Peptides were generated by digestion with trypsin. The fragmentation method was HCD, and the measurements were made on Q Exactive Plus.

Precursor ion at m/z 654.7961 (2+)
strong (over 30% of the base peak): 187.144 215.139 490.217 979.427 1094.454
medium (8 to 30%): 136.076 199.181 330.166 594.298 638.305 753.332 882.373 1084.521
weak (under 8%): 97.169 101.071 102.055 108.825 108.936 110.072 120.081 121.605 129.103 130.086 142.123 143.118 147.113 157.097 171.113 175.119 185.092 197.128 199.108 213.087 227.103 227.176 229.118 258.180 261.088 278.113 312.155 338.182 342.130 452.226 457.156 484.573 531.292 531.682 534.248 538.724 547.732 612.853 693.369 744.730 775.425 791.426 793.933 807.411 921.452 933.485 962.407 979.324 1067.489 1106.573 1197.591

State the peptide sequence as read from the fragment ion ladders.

Precursor neutral mass is 1307.578 Da (m/z 654.7961, charge state 2+).

The y ions, taken from the C-terminus, build up from water plus a proton (19.018):
y1 175.119: +156.101 = R
y2 338.182: +163.063 = Y
y3 452.226: +114.044 = N
y4 638.305: +186.079 = W
y5 753.332: +115.027 = D
y6 882.373: +129.041 = E
y7 979.427: +97.054 = P
y8 1094.454: +115.027 = D
Beyond the last y ion, up to the whole peptide (MH+): 214.13 = possibly L/I + T

For the b series, read from the N-terminus and start from a proton (1.007):
b2 215.139: +214.132 = possibly L/I + T
b3 330.166: +115.027 = D

Result: (214.132 Da)DPEDWNYR, incomplete where a mass is shown.

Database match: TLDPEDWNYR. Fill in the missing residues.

Gap 214.132 -> TL (214.132)
The whole peptide comes to 1307.578 Da, against 1307.578 measured.

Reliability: very strong, 99%
Fragment ions: 102.055 is imm(E); 136.076 is imm(Y); 175.119 is y1+; 185.092 is DP-CO internal; 187.144 is a2+; 197.128 is b2-H2O+; 199.108 is PE-CO internal; 213.087 is DP internal; 215.139 is b2+; 227.103 is PE internal; 229.118 is LD internal; 278.113 is NY internal; 312.155 is b3-H2O+; 330.166 is b3+; 338.182 is y2+; 342.130 is DPE internal; 452.226 is y3+; 457.156 is DPED internal; 490.217 is y7++; 538.724 is y8-H2O++; 547.732 is y8++; 638.305 is y4+; 753.332 is y5+; 882.373 is y6+; 962.407 is y7-NH3+; 979.427 is y7+; 1094.454 is y8+